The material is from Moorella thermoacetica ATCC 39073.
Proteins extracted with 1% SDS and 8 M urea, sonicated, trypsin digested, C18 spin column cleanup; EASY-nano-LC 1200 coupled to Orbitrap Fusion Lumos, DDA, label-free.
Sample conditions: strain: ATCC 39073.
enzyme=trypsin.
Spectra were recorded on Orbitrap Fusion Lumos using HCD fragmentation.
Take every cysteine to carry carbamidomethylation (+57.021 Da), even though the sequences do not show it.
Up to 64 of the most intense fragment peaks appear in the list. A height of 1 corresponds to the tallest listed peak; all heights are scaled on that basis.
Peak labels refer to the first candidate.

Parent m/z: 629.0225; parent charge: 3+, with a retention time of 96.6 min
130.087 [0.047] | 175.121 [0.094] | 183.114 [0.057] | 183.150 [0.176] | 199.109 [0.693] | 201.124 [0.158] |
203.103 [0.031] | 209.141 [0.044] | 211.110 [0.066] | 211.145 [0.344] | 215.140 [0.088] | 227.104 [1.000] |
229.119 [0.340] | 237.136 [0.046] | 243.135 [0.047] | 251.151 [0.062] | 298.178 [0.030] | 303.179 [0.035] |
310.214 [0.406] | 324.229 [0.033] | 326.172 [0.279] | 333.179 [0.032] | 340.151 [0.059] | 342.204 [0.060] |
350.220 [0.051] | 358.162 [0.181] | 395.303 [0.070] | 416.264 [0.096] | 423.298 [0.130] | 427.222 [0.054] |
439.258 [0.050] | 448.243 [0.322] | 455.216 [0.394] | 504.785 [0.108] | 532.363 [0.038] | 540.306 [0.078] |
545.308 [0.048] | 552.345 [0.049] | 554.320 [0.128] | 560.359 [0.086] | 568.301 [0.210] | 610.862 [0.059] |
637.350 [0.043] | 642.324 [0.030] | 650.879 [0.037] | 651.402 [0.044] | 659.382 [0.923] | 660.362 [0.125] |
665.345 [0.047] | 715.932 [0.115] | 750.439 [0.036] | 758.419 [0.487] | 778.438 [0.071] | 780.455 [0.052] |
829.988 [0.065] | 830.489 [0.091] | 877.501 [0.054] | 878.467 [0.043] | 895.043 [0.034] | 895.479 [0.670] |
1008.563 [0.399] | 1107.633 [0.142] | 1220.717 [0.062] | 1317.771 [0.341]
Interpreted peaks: y(1) +R at 175.12, y(2) +Q at 303.18, y(3) +L at 416.26, y(4) +E at 545.31, y(6) +VN at 758.42, y(7) +H at 895.48, y(7)++ at 448.24, y(8) +I at 1008.56, y(8)++ at 504.79, y(9) +V at 1107.63, y(9)++ at 554.32, y(10) +L at 1220.72, y(10)++ at 610.86, y(11) +P at 1317.77, y(11)++ at 659.38, y(12)++ +I at 715.93, y(13)++ +E at 780.46, y(14)++ +V at 829.99, b(2) +PE at 227.10, b(3) +V at 326.17, b(4) +E at 455.22, b(5) +I at 568.30, b(7) +PL at 778.44, b(8) +V at 877.50, y(5)-NH3 at 642.32, y(11)-NH3++ at 650.88, a(2) at 199.11, a(3) at 298.18, a(4) at 427.22, a(5) at 540.31, a(7) at 750.44, IP-CO internal at 183.15, EV-CO internal at 201.12, HV-CO internal at 209.14, EV-H2O internal at 211.11, IP internal at 211.15, EI-CO internal at 215.14, EV internal at 229.12, HV internal at 237.14, EI internal at 243.14, IH internal at 251.15, PLV internal at 310.21, IPL internal at 324.23, EVE-H2O internal at 340.15, VEI internal at 342.20, VIH internal at 350.22, EVE internal at 358.16, IPLV internal at 423.30, VEIP internal at 439.26, PLVIH internal at 560.36, y(14)++ 13C at 830.49
ID: PEVEIPLVIHVNELQR - 99%
Error: -0.6 ppm
Matched intensity: 94%
Cleavages seen: 13 of 15
Measured neutral mass: 1884.046 Da
Termini: one end was not made by the enzyme